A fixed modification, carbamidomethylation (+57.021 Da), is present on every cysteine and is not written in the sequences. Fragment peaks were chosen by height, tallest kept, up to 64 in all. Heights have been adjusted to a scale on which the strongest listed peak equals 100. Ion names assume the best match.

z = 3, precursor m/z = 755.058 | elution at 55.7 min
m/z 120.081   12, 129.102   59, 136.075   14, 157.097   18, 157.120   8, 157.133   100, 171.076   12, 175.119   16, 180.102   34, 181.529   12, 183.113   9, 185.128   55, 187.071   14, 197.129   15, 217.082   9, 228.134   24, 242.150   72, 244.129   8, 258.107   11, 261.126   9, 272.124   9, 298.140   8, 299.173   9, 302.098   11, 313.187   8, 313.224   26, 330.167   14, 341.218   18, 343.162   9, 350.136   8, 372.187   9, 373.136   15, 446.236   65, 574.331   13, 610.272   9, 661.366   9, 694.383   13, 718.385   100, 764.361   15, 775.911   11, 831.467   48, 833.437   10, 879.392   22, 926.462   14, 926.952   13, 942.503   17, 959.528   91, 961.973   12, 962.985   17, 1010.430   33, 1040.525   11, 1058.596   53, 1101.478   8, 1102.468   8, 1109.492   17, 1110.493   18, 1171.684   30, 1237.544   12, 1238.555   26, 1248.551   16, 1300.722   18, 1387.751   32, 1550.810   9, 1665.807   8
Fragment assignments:
175.119 → y1
446.236 → y4
574.331 → y5
661.366 → y6
718.385 → y7
831.467 → y8
959.528 → y9
1058.596 → y10
1171.684 → y11
1300.722 → y12
1387.751 → y13
694.383 → y13++
1550.810 → y14
775.911 → y14++
926.462 → y17++
961.973 → y18++
185.128 → b2
242.150 → b3
341.218 → b4
942.503 → y9-NH3
157.133 → a2
313.224 → a4
129.102 → internal GV-CO
157.097 → internal GV
187.071 → internal AD
217.082 → internal SE
228.134 → internal VQ
258.107 → internal ADA
272.124 → internal PSS
299.173 → internal QIG
302.098 → internal DAD
313.187 → internal SKP
330.167 → internal SEL
343.162 → internal GVAD
350.136 → internal ADY
373.136 → internal ADAD
136.075 → Y immonium
Assignment: AIGVADADYSELVQIGSKPSSR
Probability correct: 0.99
Molecular formula: C97H159N27O35
Intensity explained: 74%
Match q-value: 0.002
Source protein: Collagen alpha-1(XIV) chain (Col14a1, Q80X19)
Location: 1167-1188
Protein's organism: Mus musculus
Observed mass: 2262.152 Da
Residues whose order the peaks leave open: A1-I2, D6-D8, P19-S21

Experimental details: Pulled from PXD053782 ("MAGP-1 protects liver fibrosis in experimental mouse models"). The sample was obtained from Mus musculus. Recorded for this sample: material: liver extracellular matrix scaffold; genotype: wild type (Mfap2+/+ littermate); treatment: carbon tetrachloride (CCl4) injection; time: 8 weeks of CCl4; extract: decellularized insoluble matrix, in-solution digest. Digestion protease: trypsin. The measurements used LTQ Orbitrap Elite as the mass spectrometer and HCD for fragmentation.